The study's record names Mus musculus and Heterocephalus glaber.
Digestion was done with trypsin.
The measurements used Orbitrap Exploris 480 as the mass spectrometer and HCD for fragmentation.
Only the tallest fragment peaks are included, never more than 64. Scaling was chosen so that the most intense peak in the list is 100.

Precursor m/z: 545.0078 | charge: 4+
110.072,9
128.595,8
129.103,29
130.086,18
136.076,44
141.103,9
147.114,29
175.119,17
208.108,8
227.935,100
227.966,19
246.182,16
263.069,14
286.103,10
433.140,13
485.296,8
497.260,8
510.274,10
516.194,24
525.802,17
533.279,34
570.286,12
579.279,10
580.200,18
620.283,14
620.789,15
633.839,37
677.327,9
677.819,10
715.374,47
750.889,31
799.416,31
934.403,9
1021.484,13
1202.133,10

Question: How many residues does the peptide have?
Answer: A total of 18 residues.

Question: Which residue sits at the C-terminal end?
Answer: Lysine, written K.

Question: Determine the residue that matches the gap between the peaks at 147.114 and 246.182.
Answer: A difference of 99.068 is observed; it matches valine (V), residue mass 99.068.

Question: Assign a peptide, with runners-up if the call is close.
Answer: M[Oxidation]DSTEPAYSEKRYDEIVK, probability 99%

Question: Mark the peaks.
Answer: 129.10 is y1-H2O, 130.09 is y1-NH3, 136.08 is immonium Y, 147.11 is y1, 246.18 is y2, 263.07 is b2, 286.10 is b3-CH4SO, 433.14 is b4-H2O, 516.19 is b5-CH4SO, 525.80 is y8(2+), 533.28 is y13(3+), 580.20 is b5, 633.84 is y10(2+), 677.33 is y17(3+), 715.37 is y11(2+), 750.89 is y12(2+), 799.42 is y13(2+)

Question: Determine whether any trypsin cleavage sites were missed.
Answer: Cleavage did not occur after K11 and R12; the total is 2.

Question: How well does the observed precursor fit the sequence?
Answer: With a calculated m/z of 545.0071, the error comes to +1.2 ppm.

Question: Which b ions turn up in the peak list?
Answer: b2 and b5.

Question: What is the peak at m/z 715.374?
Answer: The ion y11(2+) gives the peak at m/z 715.374; it corresponds to the last 11 residues (YSEKRYDEIVK), charge 2+.